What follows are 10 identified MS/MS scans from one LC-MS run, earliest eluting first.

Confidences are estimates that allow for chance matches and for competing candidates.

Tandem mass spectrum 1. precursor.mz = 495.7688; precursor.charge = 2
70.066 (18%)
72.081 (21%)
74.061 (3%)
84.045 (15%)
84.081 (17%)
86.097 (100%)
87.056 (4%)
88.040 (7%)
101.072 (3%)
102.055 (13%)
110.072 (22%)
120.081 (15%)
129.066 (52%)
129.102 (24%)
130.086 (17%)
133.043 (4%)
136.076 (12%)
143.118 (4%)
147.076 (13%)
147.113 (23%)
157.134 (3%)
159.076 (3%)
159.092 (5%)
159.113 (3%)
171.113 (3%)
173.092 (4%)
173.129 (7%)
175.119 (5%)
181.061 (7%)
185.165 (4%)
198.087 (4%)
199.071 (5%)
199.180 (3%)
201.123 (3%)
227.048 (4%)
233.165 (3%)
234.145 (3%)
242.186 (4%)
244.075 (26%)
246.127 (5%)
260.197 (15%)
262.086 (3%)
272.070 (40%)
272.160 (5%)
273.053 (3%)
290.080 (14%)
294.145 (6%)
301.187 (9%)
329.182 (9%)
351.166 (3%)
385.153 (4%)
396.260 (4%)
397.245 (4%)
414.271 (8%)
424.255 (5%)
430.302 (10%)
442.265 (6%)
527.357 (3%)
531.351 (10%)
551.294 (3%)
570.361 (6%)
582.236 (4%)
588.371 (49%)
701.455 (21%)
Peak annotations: 74.061 imm(T), 84.045 imm(E-H2O), 84.081 imm(K-NH3), 86.097 imm(L/I), 102.055 a1, 129.102 y1-H2O, 130.086 y1-NH3, 133.043 imm(C(cam)), 143.118 internal LG-CO, 147.113 y1, 159.076 internal GT, 171.113 internal LG, 242.186 y2-H2O, 260.197 y2, 262.086 a2, 272.070 b2-H2O, 272.160 internal LGT, 290.080 b2, 329.182 internal LGTG, 385.153 b3-H2O, 430.302 y4, 531.351 y5, 570.361 y6-H2O, 588.371 y6, 701.455 y7
ID: EC(cam)LGTGLLK, 99%
Modifications: carbamidomethylation on C2
Mass error: +1.5 ppm
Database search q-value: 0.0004

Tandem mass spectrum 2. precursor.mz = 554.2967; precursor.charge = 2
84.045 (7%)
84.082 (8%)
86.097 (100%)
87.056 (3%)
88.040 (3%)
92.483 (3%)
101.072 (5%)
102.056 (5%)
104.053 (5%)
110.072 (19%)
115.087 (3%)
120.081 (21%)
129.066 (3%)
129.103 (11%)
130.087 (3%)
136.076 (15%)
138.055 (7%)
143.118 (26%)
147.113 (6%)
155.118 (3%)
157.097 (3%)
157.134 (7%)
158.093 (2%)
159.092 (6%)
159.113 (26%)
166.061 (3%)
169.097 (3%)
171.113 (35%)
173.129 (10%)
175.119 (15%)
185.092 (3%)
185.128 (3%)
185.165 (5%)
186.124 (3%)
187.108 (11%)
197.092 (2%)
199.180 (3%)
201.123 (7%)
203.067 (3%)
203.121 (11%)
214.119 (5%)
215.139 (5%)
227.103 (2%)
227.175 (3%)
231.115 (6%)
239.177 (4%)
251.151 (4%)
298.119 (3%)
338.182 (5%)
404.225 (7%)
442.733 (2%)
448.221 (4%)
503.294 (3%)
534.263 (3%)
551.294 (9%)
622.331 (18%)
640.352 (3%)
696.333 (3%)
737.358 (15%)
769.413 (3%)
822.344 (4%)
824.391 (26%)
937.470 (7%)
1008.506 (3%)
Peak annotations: 84.045 imm(Q-NH3), 86.097 imm(L/I), 88.040 imm(D), 101.072 imm(Q), 120.081 imm(F), 143.118 a2, 157.134 internal AL-CO, 158.093 y1-NH3, 171.113 b2, 173.129 internal LS-CO, 175.119 y1, 185.128 internal AL, 201.123 internal LS, 203.067 internal SD, 404.225 y3, 448.221 internal AFTQ, 534.263 y4-NH3, 551.294 y4, 622.331 y5, 737.358 y6, 824.391 y7, 937.470 y8, 1008.506 y9
ID: VALSDAFTQR, 90%
Modifications: none
Mass error: +6.2 ppm
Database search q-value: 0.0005

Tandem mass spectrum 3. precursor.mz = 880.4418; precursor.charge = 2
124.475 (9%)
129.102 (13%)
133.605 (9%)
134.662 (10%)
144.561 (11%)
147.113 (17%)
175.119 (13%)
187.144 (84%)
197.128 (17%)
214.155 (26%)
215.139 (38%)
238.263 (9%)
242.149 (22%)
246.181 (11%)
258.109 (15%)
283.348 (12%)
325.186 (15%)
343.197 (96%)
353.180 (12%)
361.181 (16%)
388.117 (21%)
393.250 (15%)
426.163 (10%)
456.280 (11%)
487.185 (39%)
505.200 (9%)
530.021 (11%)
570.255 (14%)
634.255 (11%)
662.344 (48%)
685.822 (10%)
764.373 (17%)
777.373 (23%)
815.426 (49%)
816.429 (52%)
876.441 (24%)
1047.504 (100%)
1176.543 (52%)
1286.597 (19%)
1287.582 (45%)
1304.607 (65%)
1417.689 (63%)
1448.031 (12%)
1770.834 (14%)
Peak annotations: 175.119 y1, 187.144 a2, 197.128 b2-H2O, 214.155 internal IQ-CO, 215.139 b2, 242.149 internal IQ, 258.109 internal QE, 325.186 b3-H2O, 343.197 b3, 361.181 y3, 456.280 b4, 662.344 y6, 764.373 y14-H2O++, 777.373 y7, 876.441 y8, 1047.504 y10, 1176.543 y11, 1287.582 y12-NH3, 1304.607 y12, 1417.689 y13
ID: TIQIQEGNVDTSLGER, 99%
Modifications: none
Mass error: -3.3 ppm
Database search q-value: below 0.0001

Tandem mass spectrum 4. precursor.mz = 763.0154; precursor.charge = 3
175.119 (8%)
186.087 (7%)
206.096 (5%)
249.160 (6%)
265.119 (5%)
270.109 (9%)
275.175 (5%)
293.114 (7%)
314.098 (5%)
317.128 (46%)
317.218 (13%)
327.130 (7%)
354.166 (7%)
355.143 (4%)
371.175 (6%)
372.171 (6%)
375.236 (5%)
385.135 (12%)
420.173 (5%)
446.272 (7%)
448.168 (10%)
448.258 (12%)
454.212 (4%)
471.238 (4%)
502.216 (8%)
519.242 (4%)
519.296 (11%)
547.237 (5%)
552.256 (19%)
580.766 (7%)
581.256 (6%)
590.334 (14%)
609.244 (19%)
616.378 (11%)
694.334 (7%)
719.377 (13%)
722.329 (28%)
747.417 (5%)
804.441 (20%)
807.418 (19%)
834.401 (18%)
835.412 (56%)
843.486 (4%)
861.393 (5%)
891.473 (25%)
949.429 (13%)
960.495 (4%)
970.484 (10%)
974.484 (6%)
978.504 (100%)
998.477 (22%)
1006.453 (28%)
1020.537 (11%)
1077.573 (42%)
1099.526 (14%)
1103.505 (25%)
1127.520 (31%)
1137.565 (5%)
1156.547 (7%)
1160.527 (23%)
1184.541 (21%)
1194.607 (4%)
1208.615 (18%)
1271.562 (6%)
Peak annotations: 265.119 internal YE-CO, 270.109 internal PGD, 293.114 internal YE, 317.218 y3, 327.130 internal GPGD, 385.135 internal PGDD, 448.258 y4, 519.296 y5, 552.256 y11++, 580.766 y12++, 590.334 y6, 609.244 b4, 694.334 a5, 719.377 y7, 722.329 b5, 807.418 a6, 834.401 y8, 835.412 b6, 949.429 y9, 970.484 a7, 998.477 b7, 1006.453 y10, 1099.526 a8, 1103.505 y11, 1127.520 b8, 1156.547 a9, 1160.527 y12, 1184.541 b9, 1271.562 y13-H2O
ID: YRC(cam)ELLYEGPGDDEAAMGIK, 99%
Modifications: carbamidomethylation on C3
Mass error: -2.3 ppm
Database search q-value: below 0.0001
Another precursor seems to contribute: MGQMVSSGMGLALSR, 2+, precursor 762.87. Ions: 175.119 y1, 317.128 b3, 375.236 y3, 446.272 y4, 448.168 b4, 547.237 b5, 616.378 y6, 747.417 y7, 804.441 y8, 891.473 y9, 978.504 y10, 1077.573 y11, 1208.615 y12

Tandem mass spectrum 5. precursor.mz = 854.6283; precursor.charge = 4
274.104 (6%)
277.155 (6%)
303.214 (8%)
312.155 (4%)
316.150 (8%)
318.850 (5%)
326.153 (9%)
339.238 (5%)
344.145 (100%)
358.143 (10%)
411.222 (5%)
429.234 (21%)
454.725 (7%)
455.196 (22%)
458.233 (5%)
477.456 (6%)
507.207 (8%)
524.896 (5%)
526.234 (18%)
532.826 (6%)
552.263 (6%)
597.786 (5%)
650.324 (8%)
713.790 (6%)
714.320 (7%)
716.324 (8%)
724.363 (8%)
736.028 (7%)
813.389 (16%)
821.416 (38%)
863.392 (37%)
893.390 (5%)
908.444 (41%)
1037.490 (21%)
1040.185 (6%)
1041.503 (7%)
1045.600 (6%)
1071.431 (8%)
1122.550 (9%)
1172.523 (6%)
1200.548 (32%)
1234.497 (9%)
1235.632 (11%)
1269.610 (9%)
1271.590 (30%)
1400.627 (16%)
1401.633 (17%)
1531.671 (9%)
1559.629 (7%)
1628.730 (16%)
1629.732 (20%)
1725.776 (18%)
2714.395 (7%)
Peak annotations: 277.155 internal IY, 303.214 y2, 316.150 a3, 326.153 internal PPM, 344.145 b3, 358.143 internal PME, 454.725 y7++, 455.196 internal PPME, 507.207 internal DDIY, 526.234 internal PPMEA, 724.363 y5, 821.416 y6, 863.392 y14++, 908.444 y7, 1037.490 y8, 1200.548 y9, 1269.610 b11, 1271.590 y10, 1400.627 y11, 1401.633 y11 isotope, 1531.671 y12, 1628.730 y13, 1629.732 y13 isotope, 1725.776 y14
ID: IDDIYGDQHLVC(cam)TC(cam)PPMEAYESPYEEKR, 90%
Modifications: carbamidomethylation on C12 and carbamidomethylation on C14
Mass error: -0.1 ppm
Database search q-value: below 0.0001

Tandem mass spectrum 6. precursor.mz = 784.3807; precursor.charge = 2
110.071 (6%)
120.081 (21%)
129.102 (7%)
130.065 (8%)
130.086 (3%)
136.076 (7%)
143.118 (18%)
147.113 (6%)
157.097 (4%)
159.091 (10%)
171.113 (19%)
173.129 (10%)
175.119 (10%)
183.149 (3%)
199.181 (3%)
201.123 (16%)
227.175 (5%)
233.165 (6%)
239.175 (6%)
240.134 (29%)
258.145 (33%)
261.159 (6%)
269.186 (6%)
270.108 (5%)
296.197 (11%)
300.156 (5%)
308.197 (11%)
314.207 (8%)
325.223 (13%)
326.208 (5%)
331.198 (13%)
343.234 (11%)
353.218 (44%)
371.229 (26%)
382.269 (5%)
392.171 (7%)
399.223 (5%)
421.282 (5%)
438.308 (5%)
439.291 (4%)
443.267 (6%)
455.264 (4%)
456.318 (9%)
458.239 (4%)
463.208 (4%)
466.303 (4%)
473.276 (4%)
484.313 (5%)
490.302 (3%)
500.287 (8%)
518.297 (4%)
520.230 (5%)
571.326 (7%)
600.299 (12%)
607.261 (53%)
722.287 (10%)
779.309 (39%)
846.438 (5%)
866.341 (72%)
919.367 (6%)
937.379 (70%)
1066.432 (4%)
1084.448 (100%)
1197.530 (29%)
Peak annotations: 120.081 imm(F), 143.118 a2, 171.113 b2, 173.129 internal IS-CO, 175.119 y1, 199.181 internal LL-CO, 201.123 internal IS, 227.175 internal LL, 233.165 internal LF-CO, 240.134 b3-H2O, 258.145 b3, 261.159 internal LF, 296.197 internal ISL-H2O, 314.207 internal ISL, 343.234 a4, 353.218 b4-H2O, 371.229 b4, 392.171 y3, 456.318 a5, 463.208 y4, 466.303 b5-H2O, 484.313 b5, 520.230 y5, 607.261 y6, 722.287 y7, 779.309 y8, 866.341 y9, 919.367 y10-H2O, 937.379 y10, 1066.432 y11-H2O, 1084.448 y11, 1197.530 y12
ID: GISLLFASGDSGAGC(cam)R, 99%
Modifications: carbamidomethylation on C15
Mass error: +0.5 ppm
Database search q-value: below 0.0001

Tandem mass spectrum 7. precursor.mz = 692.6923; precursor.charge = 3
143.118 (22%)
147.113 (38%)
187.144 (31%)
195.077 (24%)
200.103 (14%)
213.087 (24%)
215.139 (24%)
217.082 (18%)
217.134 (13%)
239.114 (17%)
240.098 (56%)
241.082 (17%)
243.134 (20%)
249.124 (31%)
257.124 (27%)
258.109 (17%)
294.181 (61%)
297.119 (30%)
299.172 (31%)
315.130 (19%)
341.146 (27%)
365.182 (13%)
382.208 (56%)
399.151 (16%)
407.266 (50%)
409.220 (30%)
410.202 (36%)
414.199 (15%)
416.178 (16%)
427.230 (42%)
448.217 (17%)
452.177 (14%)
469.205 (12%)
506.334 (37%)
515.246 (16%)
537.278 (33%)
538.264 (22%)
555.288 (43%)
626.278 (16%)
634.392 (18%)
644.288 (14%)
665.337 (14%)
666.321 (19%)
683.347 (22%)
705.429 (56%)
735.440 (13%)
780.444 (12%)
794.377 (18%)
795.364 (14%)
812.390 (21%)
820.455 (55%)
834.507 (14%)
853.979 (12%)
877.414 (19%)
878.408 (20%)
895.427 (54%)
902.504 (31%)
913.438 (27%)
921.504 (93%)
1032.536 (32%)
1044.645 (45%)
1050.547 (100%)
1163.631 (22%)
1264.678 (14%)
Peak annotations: 147.113 y1, 187.144 internal TI-CO, 200.103 internal AQ, 215.139 internal TI, 217.082 internal TD, 239.114 b2-H2O, 240.098 b2-NH3, 243.134 internal IE, 257.124 b2, 258.109 internal QE, 294.181 y2, 297.119 b3-NH3, 299.172 internal QGI, 315.130 internal DAQ, 407.266 y3, 409.220 b4-H2O, 410.202 b4-NH3, 414.199 internal DAQV, 416.178 internal TDAQ, 427.230 b4, 506.334 y4, 537.278 b5-H2O, 538.264 b5-NH3, 555.288 b5, 634.392 y5, 665.337 b6-H2O, 666.321 b6-NH3, 683.347 b6, 705.429 y6, 794.377 b7-H2O, 795.364 b7-NH3, 812.390 b7, 820.455 y7, 895.427 b8-H2O, 913.438 b8, 921.504 y8, 1032.536 y9-H2O, 1050.547 y9, 1163.631 y10, 1264.678 y11
ID: QQGIQQETIETDAQVLFK, 99%
Modifications: none
Mass error: +0.8 ppm
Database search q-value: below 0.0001

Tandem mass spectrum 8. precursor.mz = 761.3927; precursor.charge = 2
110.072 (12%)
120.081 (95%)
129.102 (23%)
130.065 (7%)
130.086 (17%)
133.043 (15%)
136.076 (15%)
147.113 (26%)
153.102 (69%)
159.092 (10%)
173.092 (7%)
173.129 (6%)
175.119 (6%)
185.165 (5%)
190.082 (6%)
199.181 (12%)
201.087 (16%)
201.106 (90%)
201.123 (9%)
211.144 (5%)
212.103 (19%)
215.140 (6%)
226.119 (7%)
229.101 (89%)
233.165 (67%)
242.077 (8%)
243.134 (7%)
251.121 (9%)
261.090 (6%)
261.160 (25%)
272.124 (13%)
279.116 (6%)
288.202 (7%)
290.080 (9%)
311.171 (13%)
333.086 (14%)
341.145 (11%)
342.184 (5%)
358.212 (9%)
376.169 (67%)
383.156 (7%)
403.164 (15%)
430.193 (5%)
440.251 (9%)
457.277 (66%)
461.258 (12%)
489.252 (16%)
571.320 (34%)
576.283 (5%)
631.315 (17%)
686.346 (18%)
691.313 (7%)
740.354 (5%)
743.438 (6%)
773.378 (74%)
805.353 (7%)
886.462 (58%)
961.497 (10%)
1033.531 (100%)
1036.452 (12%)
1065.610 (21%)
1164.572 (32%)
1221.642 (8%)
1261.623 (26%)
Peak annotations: 120.081 imm(F), 129.102 y1-H2O, 130.086 y1-NH3, 147.113 y1, 173.129 internal LS-CO, 201.106 internal PM-CO, 201.123 internal LS, 211.144 internal LP, 212.103 internal NP, 229.101 internal PM, 233.165 a2, 251.121 internal MF-CO, 261.160 b2, 279.116 internal MF, 311.171 internal PNV, 342.184 internal LPM, 358.212 b3, 376.169 internal PMF, 430.193 internal LSDN, 440.251 y4-NH3, 457.277 y4, 461.258 a4, 489.252 b4, 571.320 y5, 576.283 internal PMFLS, 631.315 y11++, 686.346 y6, 691.313 internal PMFLSD, 773.378 y7, 886.462 y8, 1033.531 y9, 1164.572 y10, 1261.623 y11
ID: FLPMFLSDNPNVK, 99%
Modifications: none
Mass error: +0.7 ppm
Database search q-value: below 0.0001

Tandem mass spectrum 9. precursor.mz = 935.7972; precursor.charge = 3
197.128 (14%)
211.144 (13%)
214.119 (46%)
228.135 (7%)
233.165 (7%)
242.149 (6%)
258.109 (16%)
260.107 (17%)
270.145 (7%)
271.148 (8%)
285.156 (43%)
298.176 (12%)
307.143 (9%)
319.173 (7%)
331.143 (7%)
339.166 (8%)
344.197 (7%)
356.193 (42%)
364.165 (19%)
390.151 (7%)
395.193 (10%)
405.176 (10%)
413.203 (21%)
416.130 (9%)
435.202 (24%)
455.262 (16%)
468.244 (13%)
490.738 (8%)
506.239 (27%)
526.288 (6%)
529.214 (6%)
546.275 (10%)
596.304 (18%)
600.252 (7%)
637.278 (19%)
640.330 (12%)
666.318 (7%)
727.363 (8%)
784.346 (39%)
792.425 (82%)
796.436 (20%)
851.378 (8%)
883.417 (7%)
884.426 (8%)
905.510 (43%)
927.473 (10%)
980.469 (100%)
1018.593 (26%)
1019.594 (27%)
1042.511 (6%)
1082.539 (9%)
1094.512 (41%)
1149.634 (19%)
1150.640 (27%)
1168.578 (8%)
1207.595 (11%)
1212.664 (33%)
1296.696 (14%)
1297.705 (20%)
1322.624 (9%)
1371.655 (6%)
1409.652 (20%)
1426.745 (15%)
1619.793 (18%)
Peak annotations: 197.128 internal PV, 211.144 internal PI, 214.119 b2, 228.135 internal NI, 242.149 internal VAA, 285.156 b3, 298.176 internal SPI, 307.143 y2, 331.143 internal MAAG, 339.166 b4-NH3, 344.197 internal PVF, 356.193 b4, 364.165 y3, 413.203 internal PISD, 435.202 y4, 455.262 b5, 490.738 y9++, 506.239 y5, 526.288 internal PISDL, 546.275 internal PVFMA, 637.278 y6, 640.330 internal PISDLN, 666.318 b8-NH3, 784.346 y7, 796.436 b9, 883.417 y8, 927.473 b10, 980.469 y9, 1082.539 b12-NH3, 1094.512 y10, 1168.578 b13-H2O, 1207.595 y11, 1322.624 y12, 1409.652 y13, 1619.793 y15
ID: NVAAVGGNIMTASPISDLNPVFMAAGC(cam)K, 99%
Modifications: carbamidomethylation on C27
Mass error: +1.4 ppm
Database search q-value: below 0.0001
Another precursor seems to contribute: LAMQEFMILPVGASSFK, 2+, precursor 934.99. Ions: 468.244 y4, 596.304 y6, 792.425 y8, 851.378 b7, 905.510 y9, 1018.593 y10, 1149.634 y11, 1296.696 y12

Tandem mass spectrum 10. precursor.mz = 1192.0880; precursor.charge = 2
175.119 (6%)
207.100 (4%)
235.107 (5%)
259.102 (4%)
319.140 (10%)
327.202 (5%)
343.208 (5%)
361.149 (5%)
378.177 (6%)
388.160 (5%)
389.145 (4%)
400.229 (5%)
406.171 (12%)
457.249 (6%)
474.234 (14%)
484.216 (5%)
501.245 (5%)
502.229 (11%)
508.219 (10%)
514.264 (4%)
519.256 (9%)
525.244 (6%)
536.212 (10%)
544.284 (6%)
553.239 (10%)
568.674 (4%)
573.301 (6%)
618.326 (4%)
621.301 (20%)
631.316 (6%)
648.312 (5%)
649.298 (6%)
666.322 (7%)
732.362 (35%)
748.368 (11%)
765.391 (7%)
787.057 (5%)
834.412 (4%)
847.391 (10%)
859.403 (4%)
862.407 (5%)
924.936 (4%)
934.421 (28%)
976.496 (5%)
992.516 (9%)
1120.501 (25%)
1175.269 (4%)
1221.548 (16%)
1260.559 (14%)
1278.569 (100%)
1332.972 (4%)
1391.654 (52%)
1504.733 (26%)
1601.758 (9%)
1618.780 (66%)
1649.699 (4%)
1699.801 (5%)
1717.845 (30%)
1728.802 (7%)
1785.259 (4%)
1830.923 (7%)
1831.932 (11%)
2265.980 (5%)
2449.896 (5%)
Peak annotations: 175.119 y1, 235.107 b2, 259.102 internal SGN, 319.140 internal GNF, 327.202 internal LVN, 343.208 y3, 378.177 a4, 388.160 b4-H2O, 389.145 b4-NH3, 400.229 y4, 406.171 b4, 457.249 y5, 525.244 a5, 536.212 b5-NH3, 544.284 y6, 553.239 b5, 631.316 y7, 648.312 b6-H2O, 649.298 b6-NH3, 666.322 b6, 732.362 y8, 748.368 b7-NH3, 765.391 b7, 847.391 y9, 862.407 b8-NH3, 934.421 y10, 992.516 b9, 1120.501 y11, 1221.548 y12, 1260.559 y13-H2O, 1278.569 y13, 1391.654 y14, 1504.733 y15, 1601.758 y16-NH3, 1618.780 y16, 1717.845 y17, 1830.923 y18, 1831.932 y18 isotope
ID: FSGNFLVNLLGTWSDTSSGGPAR, 99%
Modifications: none
Mass error: +0.4 ppm
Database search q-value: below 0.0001

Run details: Sample organism: Dicentrarchus labrax. Experimental condition: material: liver; time: 85 days of feeding. Protease: trypsin. Instrument used: Q Exactive.